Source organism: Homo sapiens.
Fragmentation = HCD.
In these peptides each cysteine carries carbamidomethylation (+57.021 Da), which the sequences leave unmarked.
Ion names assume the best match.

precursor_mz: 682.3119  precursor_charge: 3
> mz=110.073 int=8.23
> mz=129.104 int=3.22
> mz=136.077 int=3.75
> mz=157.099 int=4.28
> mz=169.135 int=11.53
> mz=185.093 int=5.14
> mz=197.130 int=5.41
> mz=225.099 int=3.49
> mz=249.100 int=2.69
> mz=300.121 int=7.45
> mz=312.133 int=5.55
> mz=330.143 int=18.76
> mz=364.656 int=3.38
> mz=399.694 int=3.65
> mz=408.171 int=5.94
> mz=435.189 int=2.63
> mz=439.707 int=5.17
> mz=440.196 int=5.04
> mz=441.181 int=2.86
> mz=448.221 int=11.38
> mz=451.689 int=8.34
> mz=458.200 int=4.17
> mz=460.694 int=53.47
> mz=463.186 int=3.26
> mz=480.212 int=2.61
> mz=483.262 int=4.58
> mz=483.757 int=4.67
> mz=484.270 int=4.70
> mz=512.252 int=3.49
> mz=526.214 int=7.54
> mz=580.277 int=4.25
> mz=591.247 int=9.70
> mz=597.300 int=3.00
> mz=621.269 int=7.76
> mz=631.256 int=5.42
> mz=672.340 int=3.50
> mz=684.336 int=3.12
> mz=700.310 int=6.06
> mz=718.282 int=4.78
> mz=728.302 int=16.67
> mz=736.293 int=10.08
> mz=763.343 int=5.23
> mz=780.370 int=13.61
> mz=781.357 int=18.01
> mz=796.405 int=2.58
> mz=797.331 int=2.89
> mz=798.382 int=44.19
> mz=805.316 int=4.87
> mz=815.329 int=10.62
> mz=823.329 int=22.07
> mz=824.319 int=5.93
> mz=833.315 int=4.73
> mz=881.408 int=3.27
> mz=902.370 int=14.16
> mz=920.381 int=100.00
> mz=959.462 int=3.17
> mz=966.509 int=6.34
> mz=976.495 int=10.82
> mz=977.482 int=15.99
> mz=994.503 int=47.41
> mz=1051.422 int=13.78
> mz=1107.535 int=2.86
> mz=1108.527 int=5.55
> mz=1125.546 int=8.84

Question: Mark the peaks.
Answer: 920.381 = y8, 460.694 = y8^2, 994.503 = b12, 798.382 = b10, 823.329 = y7, 330.143 = y3, 781.357 = b10-NH3, 728.302 = int PSDYQH, 977.482 = b12-NH3, 902.370 = y8-H2O, 1051.422 = y9, 780.370 = b10-H2O, 169.135 = int PV-CO, 976.495 = b12-H2O, 736.293 = y6, 591.247 = int PSDYQ, 1125.546 = b13, 451.689 = y8-H2O^2, 110.073 = Imm-H, 621.269 = y5, 526.214 = y9^2, 300.121 = int PSD, 966.509 = a12, 1108.527 = b13-NH3, 312.133 = y3-H2O, 197.130 = int PV, 185.093 = int PS, 440.196 = y4-H2O, 805.316 = y7-H2O, 718.282 = y6-H2O, 483.262 = b6, 157.099 = int PS-CO, 580.277 = b7-NH3, 458.200 = y4, 136.077 = Imm-Y, 225.099 = int HS, 463.186 = int PSDY, 684.336 = b8, 597.300 = b7, 441.181 = y4-NH3, 1107.535 = b13-H2O

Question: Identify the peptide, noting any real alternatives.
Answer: LGPSGANSGGPVMPSDYQHSS
Estimated confidence: very strong